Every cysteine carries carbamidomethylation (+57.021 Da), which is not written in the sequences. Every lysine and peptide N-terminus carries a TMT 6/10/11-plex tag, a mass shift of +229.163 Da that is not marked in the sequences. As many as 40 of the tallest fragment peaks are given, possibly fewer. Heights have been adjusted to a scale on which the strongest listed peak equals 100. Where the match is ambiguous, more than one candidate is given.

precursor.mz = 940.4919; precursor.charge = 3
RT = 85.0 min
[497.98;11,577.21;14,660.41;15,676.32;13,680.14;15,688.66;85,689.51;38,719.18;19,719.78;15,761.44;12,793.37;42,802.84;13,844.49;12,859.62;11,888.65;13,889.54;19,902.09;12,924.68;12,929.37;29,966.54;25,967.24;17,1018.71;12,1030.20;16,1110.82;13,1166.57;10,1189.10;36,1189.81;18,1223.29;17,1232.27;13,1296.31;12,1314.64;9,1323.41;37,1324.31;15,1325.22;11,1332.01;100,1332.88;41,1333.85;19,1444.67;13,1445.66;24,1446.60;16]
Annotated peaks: 497.98 (y9+++), 660.41 (y4), 688.66 (y8++), 761.44 (y5), 802.84 (y10++), 844.49 (b5), 859.62 (y11++), 889.54 (y6), 1018.71 (y7), 1030.20 (b13++), 1444.67 (b10)
Best candidate: QNENEEENLDKEQTGNLK
Probability correct: 90%
PTMs: only the fixed ones | Chemical formula: C109[13C]12H198N29[15N]3O44 | Calculated monoisotopic mass: 2818.4553 Da | Precursor mass error: -0.5 ppm | Explained intensity: 25% | Taxon: Homo sapiens | Measured neutral mass: 2818.454 Da | Stretches of unproven order: Q1-E5, G15-K18

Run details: Sample: Homo sapiens. Enzyme used for proteolysis: trypsin. Data were collected with CID fragmentation on Orbitrap Fusion. Fragment m/z values are accurate only to about 0.5.